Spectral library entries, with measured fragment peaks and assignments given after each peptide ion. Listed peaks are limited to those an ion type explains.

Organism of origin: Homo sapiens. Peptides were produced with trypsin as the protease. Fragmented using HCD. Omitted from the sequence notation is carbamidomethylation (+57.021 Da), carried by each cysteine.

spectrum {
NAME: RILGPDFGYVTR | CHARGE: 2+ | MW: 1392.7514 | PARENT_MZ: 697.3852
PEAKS
• 112.087=4 [immonium R-NH3]
• 120.082=5 [immonium F]
• 136.076=11 [immonium Y]
• 157.109=9 [y1-H2O]
• 158.093=6 [y1-NH3]
• 175.120=24 [y1]
• 199.181=6 [int IL-CO]
• 201.125=3 [int VT]
• 227.176=5 [int IL]
• 242.198=3 [a2]
• 253.167=8 [b2-NH3]
• 259.141=8 [y2-NH3]
• 276.168=3 [y2]
• 358.211=3 [y3-NH3]
• 368.162=3 [int FGY]
• 383.278=4 [b3]
• 440.299=3 [b4]
• 595.324=4 [y5]
• 635.352=18 [b6-NH3]
• 652.381=70 [b6]
• 688.381=4 [parent-H2O++]
• 688.874=37 [parent-NH3++]
• 724.381=2 [y6-H2O]
• 725.372=3 [y6-NH3]
• 742.391=100 [y6]
• 839.449=4 [b8-NH3]
• 856.470=15 [b8]
• 954.471=5 [y8]
• 991.543=7 [a9]
• 1002.511=4 [b9-NH3]
• 1011.493=13 [y9]
• 1019.534=16 [b9]
• 1090.609=8 [a10]
• 1118.610=6 [b10]
• 1124.577=13 [y10]
• 1191.650=4 [a11]
• 1219.661=4 [b11]
• 1237.668=14 [y11]
}
Confidence in the match: confident, 99%

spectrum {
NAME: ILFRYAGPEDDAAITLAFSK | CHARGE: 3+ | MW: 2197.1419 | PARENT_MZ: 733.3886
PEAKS
• 199.180=39 [a2]
• 215.139=9 [int IT]
• 216.136=5 [y2-H2O]
• 227.103=6 [int PE]
• 227.175=22 [b2]
• 234.145=19 [y2]
• 286.176=11 [int AIT]
• 342.130=7 [int PED]
• 381.212=26 [y3]
• 452.249=32 [y4]
• 457.155=10 [int PEDD]
• 528.194=5 [int PEDDA]
• 530.345=11 [b4]
• 565.335=27 [y5]
• 630.305=11 [b11-H2O++]
• 639.312=15 [b11++]
• 666.383=100 [y6]
• 674.832=8 [b12++]
• 675.336=8 [b12++ iso1]
• 693.411=10 [b5]
• 736.452=11 [a6]
• 764.445=49 [b6]
• 779.466=75 [y7]
• 821.474=58 [b7]
• 850.505=68 [y8]
• 921.543=26 [y9]
• 977.492=7 [y18-H2O++]
• 986.493=26 [y18++]
• 1019.561=6 [a9]
• 1036.568=15 [y10]
• 1043.037=6 [y19++]
• 1047.568=16 [b9]
• 1151.592=20 [y11]
• 1162.602=10 [b10]
• 1277.618=26 [b11]
• 1280.641=7 [y12]
• 1348.652=11 [b12]
• 1391.687=7 [a13]
• 1401.690=6 [b13-H2O]
• 1402.676=5 [b13-NH3]
• 1419.689=29 [b13]
}
Confidence in the match: confident, 99%